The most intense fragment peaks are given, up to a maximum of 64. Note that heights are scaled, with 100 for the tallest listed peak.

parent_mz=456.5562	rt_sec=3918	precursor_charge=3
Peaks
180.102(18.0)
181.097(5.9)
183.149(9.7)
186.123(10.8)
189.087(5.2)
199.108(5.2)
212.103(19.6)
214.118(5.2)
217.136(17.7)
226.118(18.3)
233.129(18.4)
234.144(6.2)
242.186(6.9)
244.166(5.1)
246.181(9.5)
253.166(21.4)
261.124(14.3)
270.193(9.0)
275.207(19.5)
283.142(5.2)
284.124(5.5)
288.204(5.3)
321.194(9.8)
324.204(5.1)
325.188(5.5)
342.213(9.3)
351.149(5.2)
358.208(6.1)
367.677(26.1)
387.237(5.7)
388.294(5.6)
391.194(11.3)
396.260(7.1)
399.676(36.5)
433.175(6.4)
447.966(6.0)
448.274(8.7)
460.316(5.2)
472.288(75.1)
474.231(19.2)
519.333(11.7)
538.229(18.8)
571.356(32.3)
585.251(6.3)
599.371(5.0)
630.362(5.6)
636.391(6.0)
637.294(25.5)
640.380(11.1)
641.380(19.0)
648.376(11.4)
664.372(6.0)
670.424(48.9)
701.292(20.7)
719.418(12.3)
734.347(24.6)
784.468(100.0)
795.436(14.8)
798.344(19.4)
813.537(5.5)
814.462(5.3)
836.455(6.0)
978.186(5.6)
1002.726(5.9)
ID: LM(+15.99)GDDTAEMIKK [highly likely, 90%]
PTMs: oxidation on M2 | Elemental formula: C56H98N14O21S2 | Calculated monoisotopic mass: 1366.6472 Da | Mass error: -0.3 ppm | Protein match: Transcriptional regulator, putative (CT0903, Q8KDZ1)
Annotated peaks: 275.207: y_2, 233.129: a_2, 261.124: b_2, 719.418: y_6, 519.333: y_4, 648.376: y_5, 433.175: b_4, 585.251: b_6-CH4SO, 388.294: y_3, 630.362: y_5-H2O
Apparently also in the isolation window: KNVVPSLR/2 at m/z 456.78, with 288.204: y_2, 342.213: b_3, 472.288: y_4, 571.356: y_5, 670.424: y_6, 784.468: y_7

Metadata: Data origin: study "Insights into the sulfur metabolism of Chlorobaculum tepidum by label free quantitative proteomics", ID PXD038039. Source species: Chlorobaculum tepidum TLS. Experimental condition: material: whole cell lysate; time: 40 hours post incubation. The digesting enzyme was trypsin. Fragmentation: HCD.